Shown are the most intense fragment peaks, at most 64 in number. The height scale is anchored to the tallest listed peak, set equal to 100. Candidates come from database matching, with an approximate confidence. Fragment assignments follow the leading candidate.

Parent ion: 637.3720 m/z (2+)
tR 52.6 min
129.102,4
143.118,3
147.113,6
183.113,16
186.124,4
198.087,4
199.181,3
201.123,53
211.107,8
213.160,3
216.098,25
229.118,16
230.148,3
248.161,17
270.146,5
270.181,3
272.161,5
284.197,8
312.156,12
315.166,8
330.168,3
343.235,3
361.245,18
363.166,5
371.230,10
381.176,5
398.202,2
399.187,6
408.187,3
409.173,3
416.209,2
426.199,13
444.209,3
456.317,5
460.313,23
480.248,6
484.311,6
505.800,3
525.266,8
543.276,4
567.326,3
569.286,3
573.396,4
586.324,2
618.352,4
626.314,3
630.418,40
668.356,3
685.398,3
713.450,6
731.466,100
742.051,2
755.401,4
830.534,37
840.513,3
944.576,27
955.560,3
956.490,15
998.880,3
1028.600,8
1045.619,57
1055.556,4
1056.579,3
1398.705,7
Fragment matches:
147.113  y1 +K
248.161  y2 +T
361.245  y3 +L
460.313  y4 +V
573.396  y5 +I
630.418  y6 +G
731.466  y7 +T
830.534  y8 +V
944.576  y9 +N
1045.619  y10 +T
229.118  b2 +EV
330.168  b3 +T
444.209  b4 +N
543.276  b5 +V
129.102  y1-H2O
230.148  y2-H2O
343.235  y3-H2O
713.450  y7-H2O
1028.600  y10-NH3
211.107  b2-H2O
312.156  b3-H2O
426.199  b4-H2O
525.266  b5-H2O
626.314  b6-H2O
201.123  a2
198.087  int TN-H2O
213.160  int IV
216.098  int TN
270.181  int GIV
272.161  int TGI
315.166  int VTN
371.230  int VTGI
Proposed peptide: EVTNVTGIVLTK
Certainty: 0.99
Formula: C56H100N14O19
Calculated mass: 1272.7289 Da
Error: +0.4 ppm
Explained intensity: 78%
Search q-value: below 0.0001
Residues whose order the peaks leave open: E1-V2

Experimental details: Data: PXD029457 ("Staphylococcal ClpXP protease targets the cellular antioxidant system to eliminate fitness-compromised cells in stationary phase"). The material is from Staphylococcus aureus. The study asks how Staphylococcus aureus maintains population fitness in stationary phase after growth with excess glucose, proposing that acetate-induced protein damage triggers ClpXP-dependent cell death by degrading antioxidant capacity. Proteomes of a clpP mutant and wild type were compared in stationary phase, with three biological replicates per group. The protease here was trypsin. The instrument used was Orbitrap Fusion Lumos.